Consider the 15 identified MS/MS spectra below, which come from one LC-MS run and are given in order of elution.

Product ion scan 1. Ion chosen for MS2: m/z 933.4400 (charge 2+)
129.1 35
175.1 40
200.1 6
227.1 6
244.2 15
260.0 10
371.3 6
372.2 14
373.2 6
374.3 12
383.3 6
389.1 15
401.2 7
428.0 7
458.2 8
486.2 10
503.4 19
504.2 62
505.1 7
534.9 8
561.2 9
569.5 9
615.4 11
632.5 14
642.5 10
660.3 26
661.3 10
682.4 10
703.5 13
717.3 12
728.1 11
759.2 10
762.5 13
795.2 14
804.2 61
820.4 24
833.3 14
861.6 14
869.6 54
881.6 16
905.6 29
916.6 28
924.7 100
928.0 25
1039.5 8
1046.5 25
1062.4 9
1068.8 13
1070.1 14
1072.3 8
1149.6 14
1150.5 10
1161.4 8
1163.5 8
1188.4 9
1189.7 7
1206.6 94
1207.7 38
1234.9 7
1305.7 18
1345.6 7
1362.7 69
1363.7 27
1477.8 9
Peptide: KMEDGVGCLETAEEAKR (0.99)
Precursor mass error: -0.2 ppm
Share of listed intensity explained: 68%
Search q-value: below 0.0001
Organism: Mus musculus
Precursor neutral mass: 1864.865 Da
Interpreted peaks: 175.1 = y1, 260.0 = b2, 371.3 = b3-18, 372.2 = b3-17, 374.3 = y3, 389.1 = b3, 458.2 = y8-18^2 or b9-18^2, 486.2 = b4-18, 503.4 = y4, 504.2 = b4, 505.1 = b4 13C, 561.2 = b5, 660.3 = b6, 661.3 = b6 13C, 703.5 = y6, 717.3 = b7, 804.2 = y15^2, 820.4 = b8, 869.6 = y16^2, 924.7 = prec-18^2, 1046.5 = y9, 1062.4 = b10, 1149.6 = y10, 1150.5 = y10 13C, 1163.5 = b11, 1189.7 = y11-17, 1206.6 = y11, 1207.7 = y11 13C, 1305.7 = y12, 1362.7 = y13, 1363.7 = y13 13C, 1477.8 = y14

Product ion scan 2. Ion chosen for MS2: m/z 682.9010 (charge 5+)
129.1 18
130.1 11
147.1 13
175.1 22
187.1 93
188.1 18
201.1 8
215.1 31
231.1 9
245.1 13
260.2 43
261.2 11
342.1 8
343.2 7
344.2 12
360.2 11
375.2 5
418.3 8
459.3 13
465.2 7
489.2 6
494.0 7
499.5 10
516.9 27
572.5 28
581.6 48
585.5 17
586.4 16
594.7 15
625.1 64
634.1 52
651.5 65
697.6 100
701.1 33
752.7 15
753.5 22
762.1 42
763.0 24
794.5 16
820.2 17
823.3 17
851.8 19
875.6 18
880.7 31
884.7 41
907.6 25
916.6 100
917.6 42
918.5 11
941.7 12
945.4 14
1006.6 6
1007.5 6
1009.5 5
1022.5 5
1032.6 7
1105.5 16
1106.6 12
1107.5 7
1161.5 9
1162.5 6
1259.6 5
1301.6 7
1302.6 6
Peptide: WTHDKYQGDGIVEDDEETMENNEEKKDR (0.90)
Precursor mass error: +1.3 ppm
Share of listed intensity explained: 32%
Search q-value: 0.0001
Organism: Mus musculus
Precursor neutral mass: 3409.469 Da
Interpreted peaks: 175.1 = y1, 260.2 = a2, 418.3 = y3, 516.9 = y8^2, 594.7 = b10^2, 651.5 = b11^2, 697.6 = y11^2, 701.1 = b12^2, 762.1 = y12^2, 823.3 = b14^2, 880.7 = b15^2, 941.7 = y15^2, 1009.5 = b17^2, 1032.6 = y8, 1161.5 = y9, 1162.5 = y9 13C, 1301.6 = b11, 1302.6 = b11 13C

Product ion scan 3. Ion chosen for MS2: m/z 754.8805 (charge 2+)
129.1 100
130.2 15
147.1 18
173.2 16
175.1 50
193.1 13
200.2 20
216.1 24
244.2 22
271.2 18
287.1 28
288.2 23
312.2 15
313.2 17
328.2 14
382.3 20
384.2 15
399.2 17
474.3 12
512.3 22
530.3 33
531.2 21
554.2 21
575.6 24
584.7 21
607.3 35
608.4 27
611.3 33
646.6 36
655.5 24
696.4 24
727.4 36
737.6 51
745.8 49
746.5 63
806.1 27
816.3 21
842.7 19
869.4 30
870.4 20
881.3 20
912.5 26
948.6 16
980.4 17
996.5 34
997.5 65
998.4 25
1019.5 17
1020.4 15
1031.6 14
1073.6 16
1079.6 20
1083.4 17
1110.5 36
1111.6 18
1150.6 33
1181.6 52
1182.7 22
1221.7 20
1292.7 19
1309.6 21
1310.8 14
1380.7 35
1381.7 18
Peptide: KAQALQEECGYLR (0.99)
Precursor mass error: +0.8 ppm
Share of listed intensity explained: 40%
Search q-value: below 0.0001
Organism: Mus musculus
Precursor neutral mass: 1507.746 Da
Interpreted peaks: 175.1 = y1, 200.2 = b2, 271.2 = y2-17, 288.2 = y2, 328.2 = b3, 382.3 = b4-17, 399.2 = b4, 512.3 = b5, 611.3 = y5, 655.5 = y11^2, 745.8 = prec-18^2, 869.4 = y7, 870.4 = y7 13C, 980.4 = y8-17, 997.5 = y8, 998.4 = y8 13C, 1110.5 = y9, 1111.6 = y9 13C, 1181.6 = y10, 1182.7 = y10 13C, 1221.7 = b11, 1309.6 = y11, 1310.8 = y11 13C, 1380.7 = y12, 1381.7 = y12 13C

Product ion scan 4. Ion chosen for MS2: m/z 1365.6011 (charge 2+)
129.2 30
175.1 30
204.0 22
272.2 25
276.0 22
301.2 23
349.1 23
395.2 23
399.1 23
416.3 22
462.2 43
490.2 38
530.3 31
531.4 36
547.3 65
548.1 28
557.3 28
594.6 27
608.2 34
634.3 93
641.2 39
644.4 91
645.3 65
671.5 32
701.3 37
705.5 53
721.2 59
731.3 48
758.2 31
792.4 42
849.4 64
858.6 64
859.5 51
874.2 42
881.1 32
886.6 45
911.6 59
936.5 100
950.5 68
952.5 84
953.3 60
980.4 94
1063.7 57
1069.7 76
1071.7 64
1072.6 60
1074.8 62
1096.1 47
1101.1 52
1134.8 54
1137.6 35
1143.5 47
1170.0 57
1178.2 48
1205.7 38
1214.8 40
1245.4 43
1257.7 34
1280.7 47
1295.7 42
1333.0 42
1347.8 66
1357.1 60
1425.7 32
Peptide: IGSGFLSGGGGPSSSGGSGSGGSSGSASGGSGGGR (0.90)
Precursor mass error: +0.1 ppm
Share of listed intensity explained: 29%
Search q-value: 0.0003
Organism: Mus musculus
Precursor neutral mass: 2729.188 Da
Interpreted peaks: 175.1 = y1, 272.2 = y3-17, 416.3 = y5-17, 462.2 = b5, 490.2 = y6, 547.3 = y7, 548.1 = y7 13C, 557.3 = b6-18, 634.3 = y8, 641.2 = y17^2, 644.4 = b7-18, 705.5 = y9, 792.4 = y10, 849.4 = y11, 936.5 = y12, 1137.6 = y15, 1280.7 = y33^2, 1425.7 = y19

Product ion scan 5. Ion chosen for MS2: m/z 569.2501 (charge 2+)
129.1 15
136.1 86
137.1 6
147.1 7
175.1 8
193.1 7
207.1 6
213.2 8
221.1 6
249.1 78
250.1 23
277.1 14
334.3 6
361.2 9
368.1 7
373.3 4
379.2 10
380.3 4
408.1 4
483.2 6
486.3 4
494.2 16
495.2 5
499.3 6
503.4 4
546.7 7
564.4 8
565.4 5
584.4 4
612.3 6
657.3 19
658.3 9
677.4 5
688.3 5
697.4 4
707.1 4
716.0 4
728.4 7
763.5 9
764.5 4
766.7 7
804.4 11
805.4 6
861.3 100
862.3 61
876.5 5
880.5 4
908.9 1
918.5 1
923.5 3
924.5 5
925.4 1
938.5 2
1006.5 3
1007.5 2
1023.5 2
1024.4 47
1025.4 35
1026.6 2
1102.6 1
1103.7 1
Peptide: IYGFYDECK (0.99)
Precursor mass error: +0.7 ppm
Share of listed intensity explained: 75%
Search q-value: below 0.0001
Precursor neutral mass: 1136.486 Da
Interpreted peaks: 129.1 = y1-18, 136.1 = immonium Y, 147.1 = y1, 249.1 = a2, 250.1 = y2, 277.1 = b2, 334.3 = b3, 361.2 = y3-18, 379.2 = y3, 494.2 = y4, 495.2 = y4 13C, 657.3 = y5, 658.3 = y5 13C, 804.4 = y6, 805.4 = y6 13C, 861.3 = y7, 862.3 = y7 13C, 1006.5 = y8-18, 1024.4 = y8, 1025.4 = y8 13C

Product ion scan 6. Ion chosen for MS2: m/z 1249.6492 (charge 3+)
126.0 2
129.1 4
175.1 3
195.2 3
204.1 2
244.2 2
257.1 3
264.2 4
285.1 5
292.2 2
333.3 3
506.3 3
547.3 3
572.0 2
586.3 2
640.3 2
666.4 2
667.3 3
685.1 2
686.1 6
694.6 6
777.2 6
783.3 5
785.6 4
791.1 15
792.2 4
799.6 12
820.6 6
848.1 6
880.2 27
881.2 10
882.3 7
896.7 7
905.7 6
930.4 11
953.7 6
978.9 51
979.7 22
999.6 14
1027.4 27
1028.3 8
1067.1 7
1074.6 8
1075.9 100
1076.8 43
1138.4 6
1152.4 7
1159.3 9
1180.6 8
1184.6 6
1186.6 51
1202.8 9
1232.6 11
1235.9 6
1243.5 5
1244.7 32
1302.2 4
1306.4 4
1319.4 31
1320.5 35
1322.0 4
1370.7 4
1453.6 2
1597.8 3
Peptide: QYLSSHSSVFNHPLPPPPPVTYQVGYGHLSTLVK (0.90)
Precursor mass error: +0.0 ppm
Share of listed intensity explained: 39%
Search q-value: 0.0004
Organism: Mus musculus
Precursor neutral mass: 3745.926 Da
Interpreted peaks: 129.1 = y1-18, 264.2 = a2, 292.2 = b2, 547.3 = y5, 799.6 = b14^2, 848.1 = b15^2, 896.7 = b16^2, 930.4 = y17^2, 978.9 = y18^2, 999.6 = y9-18, 1027.4 = y19^2, 1074.6 = y10, 1075.9 = y20^2, 1180.6 = y22^2, 1232.6 = b11-18, 1306.4 = y24^2, 1597.8 = b14

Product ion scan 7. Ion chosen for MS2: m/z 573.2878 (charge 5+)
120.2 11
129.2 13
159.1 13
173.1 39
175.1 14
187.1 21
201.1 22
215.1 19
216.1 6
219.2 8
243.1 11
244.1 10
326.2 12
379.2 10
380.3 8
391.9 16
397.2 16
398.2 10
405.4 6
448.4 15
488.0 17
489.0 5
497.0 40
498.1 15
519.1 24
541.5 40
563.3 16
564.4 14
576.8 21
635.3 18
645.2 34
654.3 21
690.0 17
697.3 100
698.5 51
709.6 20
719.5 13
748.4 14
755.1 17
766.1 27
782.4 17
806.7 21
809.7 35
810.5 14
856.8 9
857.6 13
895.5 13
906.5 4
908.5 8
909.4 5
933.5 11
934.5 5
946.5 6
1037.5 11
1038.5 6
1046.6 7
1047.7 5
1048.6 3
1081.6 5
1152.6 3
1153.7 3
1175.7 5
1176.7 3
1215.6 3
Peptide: FSKVEDMAELTCLNEASVLHNLKDR (0.99)
Precursor mass error: -0.9 ppm
Share of listed intensity explained: 28%
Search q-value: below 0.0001
Organism: Mus musculus
Precursor neutral mass: 2861.403 Da
Interpreted peaks: 120.2 = immonium F, 175.1 = y1, 391.9 = y6^2, 448.4 = y7^2, 541.5 = y9^2, 563.3 = a5, 576.8 = y10^2, 645.2 = y5, 755.1 = y13^2, 782.4 = y6, 806.7 = y14^2, 856.8 = y15^2, 895.5 = y7, 908.5 = b8, 909.4 = b8 13C, 1037.5 = b9, 1038.5 = b9 13C, 1081.6 = y9, 1152.6 = y10

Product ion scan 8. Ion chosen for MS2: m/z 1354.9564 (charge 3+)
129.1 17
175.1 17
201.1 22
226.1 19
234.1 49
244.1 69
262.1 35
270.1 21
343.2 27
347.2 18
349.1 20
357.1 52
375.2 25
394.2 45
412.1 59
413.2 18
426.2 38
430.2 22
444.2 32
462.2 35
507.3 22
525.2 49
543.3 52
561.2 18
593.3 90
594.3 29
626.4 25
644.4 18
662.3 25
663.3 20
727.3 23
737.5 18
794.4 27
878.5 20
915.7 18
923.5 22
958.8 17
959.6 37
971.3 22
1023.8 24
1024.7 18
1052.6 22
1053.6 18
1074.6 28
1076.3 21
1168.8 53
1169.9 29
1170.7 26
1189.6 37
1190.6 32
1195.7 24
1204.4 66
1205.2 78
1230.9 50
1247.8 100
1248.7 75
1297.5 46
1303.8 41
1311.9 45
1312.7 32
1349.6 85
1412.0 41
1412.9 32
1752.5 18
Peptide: SSSLSVTTDFSESLQSPYTESKEVNGIHEESNPFDSK (0.99)
Precursor mass error: -0.7 ppm
Share of listed intensity explained: 46%
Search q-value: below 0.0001
Organism: Mus musculus
Precursor neutral mass: 4061.847 Da
Interpreted peaks: 129.1 = y1-18, 175.1 = b2, 234.1 = y2, 262.1 = b3, 347.2 = a4, 349.1 = y3, 357.1 = b4-18, 375.2 = b4, 444.2 = b5-18, 462.2 = b5, 543.3 = b6-18, 561.2 = b6, 593.3 = y5, 594.3 = y5 13C, 644.4 = b7-18, 662.3 = b7, 737.5 = y13^2, 794.4 = y7, 878.5 = b9, 915.7 = y16^2, 923.5 = y8, 958.8 = b18^2 or y17^2, 1023.8 = y18^2, 1052.6 = y9, 1053.6 = y9 13C, 1189.6 = y10, 1190.6 = y10 13C, 1204.4 = y21^2, 1247.8 = y22^2, 1311.9 = y23^2, 1412.0 = y25^2

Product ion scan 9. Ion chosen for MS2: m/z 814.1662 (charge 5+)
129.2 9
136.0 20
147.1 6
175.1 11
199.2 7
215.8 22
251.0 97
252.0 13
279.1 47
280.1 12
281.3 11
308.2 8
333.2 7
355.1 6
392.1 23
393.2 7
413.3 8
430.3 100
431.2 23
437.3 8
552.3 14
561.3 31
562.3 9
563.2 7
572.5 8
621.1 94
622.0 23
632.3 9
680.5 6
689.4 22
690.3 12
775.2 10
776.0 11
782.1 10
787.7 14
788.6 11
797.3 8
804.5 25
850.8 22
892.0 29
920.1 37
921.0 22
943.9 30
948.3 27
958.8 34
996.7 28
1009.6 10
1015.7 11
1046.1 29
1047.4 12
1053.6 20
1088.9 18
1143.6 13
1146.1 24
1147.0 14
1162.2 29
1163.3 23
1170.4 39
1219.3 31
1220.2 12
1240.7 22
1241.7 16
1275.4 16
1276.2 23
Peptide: DYLLCDYNRDGDSYRSPWSNKYDPPLEDGAMPSAR (0.90)
Precursor mass error: +1.2 ppm
Share of listed intensity explained: 48%
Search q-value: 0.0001
Organism: Mus musculus
Precursor neutral mass: 4065.795 Da
Interpreted peaks: 136.0 = immonium Y, 175.1 = y1, 215.8 = y4^2, 251.0 = a2, 279.1 = b2, 333.2 = y3, 392.1 = b3, 393.2 = b3 13C, 413.3 = y4-17, 430.3 = y4, 431.2 = y4 13C, 561.3 = y5, 562.3 = y5 13C, 572.5 = y11^2, 621.1 = y12^2, 632.3 = y6, 689.4 = y7, 690.3 = y7 13C, 804.5 = y8, 1088.9 = b27^3, 1143.6 = y11, 1240.7 = y12, 1241.7 = y12 13C, 1275.4 = b21^2

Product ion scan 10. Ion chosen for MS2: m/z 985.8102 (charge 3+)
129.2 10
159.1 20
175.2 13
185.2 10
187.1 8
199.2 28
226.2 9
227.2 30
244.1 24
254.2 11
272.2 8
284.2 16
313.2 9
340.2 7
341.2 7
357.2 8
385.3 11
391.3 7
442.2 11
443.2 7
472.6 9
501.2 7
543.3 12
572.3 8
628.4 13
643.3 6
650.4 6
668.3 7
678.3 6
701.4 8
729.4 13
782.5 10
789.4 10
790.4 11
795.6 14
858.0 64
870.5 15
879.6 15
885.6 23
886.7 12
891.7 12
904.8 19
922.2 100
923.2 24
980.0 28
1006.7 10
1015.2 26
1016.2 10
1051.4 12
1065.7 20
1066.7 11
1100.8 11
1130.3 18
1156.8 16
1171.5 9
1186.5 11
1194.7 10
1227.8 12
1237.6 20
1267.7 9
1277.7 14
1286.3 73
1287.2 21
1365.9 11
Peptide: LLGTPSQETWPGVSSNDEFKNYNFPK (0.99)
Precursor mass error: +0.0 ppm
Share of listed intensity explained: 59%
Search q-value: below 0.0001
Organism: Mus musculus
Precursor neutral mass: 2954.409 Da
Interpreted peaks: 129.2 = y1-18, 159.1 = immonium W, 199.2 = a2, 226.2 = y2-18, 227.2 = b2, 244.1 = y2, 284.2 = b3, 357.2 = a4, 385.3 = b4, 391.3 = y3, 650.4 = y5-18, 668.3 = y5, 782.5 = y6, 795.6 = y13^2, 858.0 = y22^3, 885.6 = b17^2, 891.7 = y23^3, 922.2 = y16^2, 980.0 = prec-18^3, 1015.2 = y17^2, 1065.7 = y18^2, 1130.3 = y19^2, 1186.5 = y9, 1237.6 = y21^2, 1267.7 = b12, 1286.3 = y22^2

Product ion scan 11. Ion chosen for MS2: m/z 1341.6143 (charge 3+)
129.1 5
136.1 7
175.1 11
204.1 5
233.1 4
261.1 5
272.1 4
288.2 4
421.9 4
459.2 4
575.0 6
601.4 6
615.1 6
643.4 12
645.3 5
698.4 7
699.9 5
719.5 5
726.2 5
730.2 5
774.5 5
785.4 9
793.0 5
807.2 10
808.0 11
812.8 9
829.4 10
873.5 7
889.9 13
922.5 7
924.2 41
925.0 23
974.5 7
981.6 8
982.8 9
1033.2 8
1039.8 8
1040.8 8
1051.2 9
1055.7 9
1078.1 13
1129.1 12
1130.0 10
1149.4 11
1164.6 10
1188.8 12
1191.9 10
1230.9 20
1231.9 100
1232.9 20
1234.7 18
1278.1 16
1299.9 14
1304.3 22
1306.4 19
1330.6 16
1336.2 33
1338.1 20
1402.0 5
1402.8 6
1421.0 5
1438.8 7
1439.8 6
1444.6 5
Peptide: LFTTTEQDEQGSKVSDFFDQSSFLHNEMEWQRR (0.90)
Precursor mass error: +0.8 ppm
Share of listed intensity explained: 33%
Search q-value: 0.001
Organism: Mus musculus
Precursor neutral mass: 4021.821 Da
Interpreted peaks: 175.1 = y1, 233.1 = a2, 261.1 = b2, 459.2 = y3, 575.0 = y8^2, 643.4 = y9^2, 645.3 = y4, 699.9 = y10^2, 774.5 = y5, 924.2 = y14^2, 1055.7 = y16^2, 1129.1 = y17^2, 1231.9 = b31^3, 1304.3 = b23-18^2 or y32^3

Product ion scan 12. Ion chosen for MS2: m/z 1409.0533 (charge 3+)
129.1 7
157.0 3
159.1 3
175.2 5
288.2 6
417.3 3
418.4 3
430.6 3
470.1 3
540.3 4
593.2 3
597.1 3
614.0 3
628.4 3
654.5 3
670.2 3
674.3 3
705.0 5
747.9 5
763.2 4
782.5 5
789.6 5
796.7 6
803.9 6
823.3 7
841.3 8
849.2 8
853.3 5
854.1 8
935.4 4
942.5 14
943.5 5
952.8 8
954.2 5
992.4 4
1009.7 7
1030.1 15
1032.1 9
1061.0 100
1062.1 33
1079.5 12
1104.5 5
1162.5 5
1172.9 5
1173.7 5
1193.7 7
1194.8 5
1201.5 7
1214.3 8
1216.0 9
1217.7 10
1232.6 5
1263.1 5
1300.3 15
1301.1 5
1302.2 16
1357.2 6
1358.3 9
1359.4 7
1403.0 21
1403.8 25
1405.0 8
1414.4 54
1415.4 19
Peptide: RGILTLKYPIEHGIVTNWDDMEKIWHHTFYNELR (0.90)
Precursor mass error: +0.3 ppm
Share of listed intensity explained: 17%
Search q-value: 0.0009
Precursor neutral mass: 4224.138 Da
Interpreted peaks: 129.1 = a1, 159.1 = immonium W, 175.2 = y1, 288.2 = y2, 417.3 = y3, 540.3 = y8^2, 654.5 = b6, 782.5 = b7, 796.7 = b14^2, 823.3 = y6-18, 841.3 = y6, 942.5 = y7, 943.5 = y7 13C, 952.8 = y14^2, 1079.5 = y8, 1217.7 = y18^2

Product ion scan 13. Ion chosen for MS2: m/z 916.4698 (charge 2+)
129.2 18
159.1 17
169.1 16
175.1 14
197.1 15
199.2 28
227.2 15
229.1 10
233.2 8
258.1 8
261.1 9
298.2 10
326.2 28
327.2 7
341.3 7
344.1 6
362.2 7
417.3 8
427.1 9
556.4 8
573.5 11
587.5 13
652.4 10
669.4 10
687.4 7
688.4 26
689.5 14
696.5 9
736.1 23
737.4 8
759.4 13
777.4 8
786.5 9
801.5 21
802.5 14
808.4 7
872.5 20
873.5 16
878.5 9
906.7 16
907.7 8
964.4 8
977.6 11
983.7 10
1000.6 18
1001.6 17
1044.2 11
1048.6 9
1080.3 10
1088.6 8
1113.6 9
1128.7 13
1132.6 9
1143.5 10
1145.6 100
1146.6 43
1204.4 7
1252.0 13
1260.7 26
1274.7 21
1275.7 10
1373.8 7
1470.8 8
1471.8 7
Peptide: EMTPVEPAAFAAELISR (0.99)
Precursor mass error: +3.5 ppm
Share of listed intensity explained: 43%
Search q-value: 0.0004
Organism: Mus musculus
Precursor neutral mass: 1830.925 Da
Interpreted peaks: 175.1 = y1, 233.2 = a2, 261.1 = b2, 344.1 = b3-18, 362.2 = b3, 573.5 = y11^2, 669.4 = b6-18, 687.4 = b6, 688.4 = y6, 689.5 = y6 13C, 736.1 = y14^2, 759.4 = y7, 786.5 = y15^2, 906.7 = y8, 977.6 = y9, 1048.6 = y10, 1145.6 = y11, 1146.6 = y11 13C, 1274.7 = y12, 1275.7 = y12 13C, 1373.8 = y13, 1470.8 = y14, 1471.8 = y14 13C

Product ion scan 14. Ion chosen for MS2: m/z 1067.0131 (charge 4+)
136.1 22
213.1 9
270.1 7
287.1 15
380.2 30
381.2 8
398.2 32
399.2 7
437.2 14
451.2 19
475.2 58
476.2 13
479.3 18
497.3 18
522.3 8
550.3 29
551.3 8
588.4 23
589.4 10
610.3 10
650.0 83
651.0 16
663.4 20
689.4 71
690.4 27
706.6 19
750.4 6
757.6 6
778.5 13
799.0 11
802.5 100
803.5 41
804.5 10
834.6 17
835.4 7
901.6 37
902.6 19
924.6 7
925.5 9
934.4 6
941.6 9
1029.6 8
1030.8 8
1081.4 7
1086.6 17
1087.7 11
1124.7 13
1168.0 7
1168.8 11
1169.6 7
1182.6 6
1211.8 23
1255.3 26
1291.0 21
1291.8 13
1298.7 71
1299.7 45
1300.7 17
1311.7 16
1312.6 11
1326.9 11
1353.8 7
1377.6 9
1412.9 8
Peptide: LCYVALDFEQEMATAASSSSLEKSYELPDGQVITIGNER (0.99)
Precursor mass error: +1.0 ppm
Share of listed intensity explained: 78%
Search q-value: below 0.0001
Precursor neutral mass: 4264.023 Da
Interpreted peaks: 136.1 = immonium Y, 287.1 = y2-17, 380.2 = b3, 381.2 = b3 13C, 451.2 = a4 or y8^2, 475.2 = y4, 476.2 = y4 13C, 479.3 = b4, 522.3 = a5, 550.3 = b5, 551.3 = b5 13C, 588.4 = y5, 589.4 = y5 13C, 650.0 = y12^2, 663.4 = b6, 689.4 = y6, 690.4 = y6 13C, 706.6 = y13^2, 778.5 = b7, 802.5 = y7, 803.5 = y7 13C, 901.6 = y8, 902.6 = y8 13C, 925.5 = b8, 1029.6 = y9, 1081.4 = y19^2, 1086.6 = y10, 1087.7 = y10 13C, 1124.7 = y20^2, 1168.0 = y21^2, 1182.6 = b10, 1211.8 = y22^2, 1255.3 = y23^2, 1291.0 = y24^2, 1298.7 = y12, 1299.7 = y12 13C, 1311.7 = b11, 1312.6 = b11 13C

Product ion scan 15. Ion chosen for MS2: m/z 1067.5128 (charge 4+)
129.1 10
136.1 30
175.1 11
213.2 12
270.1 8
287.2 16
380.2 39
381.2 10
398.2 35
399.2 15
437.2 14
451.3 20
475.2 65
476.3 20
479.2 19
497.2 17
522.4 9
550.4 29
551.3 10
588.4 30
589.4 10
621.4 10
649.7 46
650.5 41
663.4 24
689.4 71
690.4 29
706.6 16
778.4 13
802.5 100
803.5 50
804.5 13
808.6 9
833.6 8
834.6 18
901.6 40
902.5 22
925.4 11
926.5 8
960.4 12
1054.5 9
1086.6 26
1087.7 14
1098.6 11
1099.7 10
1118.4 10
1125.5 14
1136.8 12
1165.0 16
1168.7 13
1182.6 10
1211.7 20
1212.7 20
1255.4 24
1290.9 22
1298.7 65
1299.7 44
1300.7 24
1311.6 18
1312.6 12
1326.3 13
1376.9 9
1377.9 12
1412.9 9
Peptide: LCYVALDFENEM[Oxidation]ATAASSSSLEKSYELPDGQVITIGNER (0.90)
Precursor mass error: +5.5 ppm
Share of listed intensity explained: 67%
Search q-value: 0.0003
Precursor neutral mass: 4266.022 Da
Interpreted peaks: 136.1 = immonium Y, 175.1 = y1, 287.2 = y2-17, 380.2 = b3, 381.2 = b3 13C, 451.3 = a4 or y8^2, 475.2 = y4, 476.3 = y4 13C, 479.2 = b4, 550.4 = b5, 551.3 = b5 13C, 588.4 = y5, 589.4 = y5 13C, 663.4 = b6, 689.4 = y6, 690.4 = y6 13C, 706.6 = y13^2, 778.4 = b7, 802.5 = y7, 803.5 = y7 13C, 901.6 = y8, 902.5 = y8 13C, 925.4 = b8, 926.5 = b8 13C, 1054.5 = b9, 1086.6 = y10, 1087.7 = y10 13C, 1211.7 = y22^2, 1255.4 = y23^2, 1290.9 = y24^2, 1298.7 = y12, 1299.7 = y12 13C, 1326.3 = y25^2, 1376.9 = y26^2

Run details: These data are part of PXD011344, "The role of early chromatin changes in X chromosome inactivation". Species sampled: Mus musculus. Recorded for this sample: strain: TX1072 female embryonic stem cell line or derived clone; material: embryonic stem cell nuclear extract; extract: anti-FLAG immunoprecipitation, on-bead digest. The proteins underwent trypsin digestion. Acquired on Orbitrap Fusion with HCD. Expect fragment mass errors of up to 0.5 m/z.